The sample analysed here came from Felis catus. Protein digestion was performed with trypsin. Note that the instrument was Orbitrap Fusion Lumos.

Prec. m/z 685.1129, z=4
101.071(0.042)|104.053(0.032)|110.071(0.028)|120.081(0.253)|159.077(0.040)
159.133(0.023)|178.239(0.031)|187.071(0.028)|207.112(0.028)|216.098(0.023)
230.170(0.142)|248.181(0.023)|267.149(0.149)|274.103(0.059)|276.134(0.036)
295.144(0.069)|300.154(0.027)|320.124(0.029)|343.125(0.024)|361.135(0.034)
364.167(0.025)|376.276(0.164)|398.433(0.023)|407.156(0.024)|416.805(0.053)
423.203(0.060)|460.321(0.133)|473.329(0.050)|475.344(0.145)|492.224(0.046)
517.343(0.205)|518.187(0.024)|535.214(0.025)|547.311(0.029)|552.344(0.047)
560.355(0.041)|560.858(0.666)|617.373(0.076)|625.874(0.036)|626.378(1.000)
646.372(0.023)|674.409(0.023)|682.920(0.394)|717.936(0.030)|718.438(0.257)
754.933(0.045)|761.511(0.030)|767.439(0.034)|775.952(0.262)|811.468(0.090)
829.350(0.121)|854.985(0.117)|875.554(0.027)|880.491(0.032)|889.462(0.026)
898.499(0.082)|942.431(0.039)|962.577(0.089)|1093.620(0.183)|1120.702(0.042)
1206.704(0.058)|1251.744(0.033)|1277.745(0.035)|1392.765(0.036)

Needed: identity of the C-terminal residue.
Lysine, K.

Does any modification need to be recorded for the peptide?
Yes, it has a TMT 6/10/11-plex tag on K19 and a TMT 6/10/11-plex tag on K21.

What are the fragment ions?
376.276 → y1 +K[TMT6plex]
475.344 → y2 +V
416.805 → y3++ +K[TMT6plex]
460.321 → y4++ +S
517.343 → y5++ +N
1120.702 → y6 +S
560.858 → y6++
1251.744 → y7 +M
626.378 → y7++
682.920 → y8++ +I
718.438 → y9++ +A
775.952 → y10++ +D
811.468 → y11++ +A
854.985 → y12++ +S
898.499 → y13++ +S
295.144 → b2 +FF
423.203 → b3 +Q
829.350 → b7
942.431 → b8 +L
552.344 → y6-NH3++
617.373 → y7-H2O++
674.409 → y8-NH3++
767.439 → y10-NH3++
492.224 → b4-H2O
267.149 → a2
159.077 → int SA
187.071 → int AD
216.098 → int QS
274.103 → int SAD
276.134 → int FQ
300.154 → int DAI
320.124 → int FGD
361.135 → int SSAD
407.156 → int SFGD
646.372 → int SNSK[TMT6plex]
101.071 → imm. Q
104.053 → imm. M
120.081 → imm. F
230.170 → intact tag

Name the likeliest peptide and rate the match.
FFQSFGDLSSADAIMSNSK[TMT6plex]VK[TMT6plex]
Match probability: 99%